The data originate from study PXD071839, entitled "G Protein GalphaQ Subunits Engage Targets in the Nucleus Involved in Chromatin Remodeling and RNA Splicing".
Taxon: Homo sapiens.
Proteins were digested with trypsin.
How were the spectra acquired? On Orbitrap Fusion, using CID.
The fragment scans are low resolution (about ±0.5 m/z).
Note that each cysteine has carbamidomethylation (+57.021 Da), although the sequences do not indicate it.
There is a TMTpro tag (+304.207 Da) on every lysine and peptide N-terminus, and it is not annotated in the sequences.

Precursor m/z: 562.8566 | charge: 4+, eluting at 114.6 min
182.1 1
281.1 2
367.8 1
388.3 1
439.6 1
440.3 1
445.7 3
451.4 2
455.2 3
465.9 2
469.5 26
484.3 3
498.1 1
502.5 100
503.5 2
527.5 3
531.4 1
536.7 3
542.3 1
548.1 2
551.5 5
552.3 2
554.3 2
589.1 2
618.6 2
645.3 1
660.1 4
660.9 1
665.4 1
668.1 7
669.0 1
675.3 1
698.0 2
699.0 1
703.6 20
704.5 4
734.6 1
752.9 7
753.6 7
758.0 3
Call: ILPEEKPVHLPVLR [90%]
Molecular formula: C93[13C]14H180N22[15N]4O25
Mass error: +0.4 ppm
Share of listed intensity explained: 6%
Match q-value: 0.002
Species: Homo sapiens
Measured neutral mass: 2247.397 Da
Explained peaks: {"b6++": 660.1, "y4": 484.3, "b8++": 758.0, "y9+++": 455.2}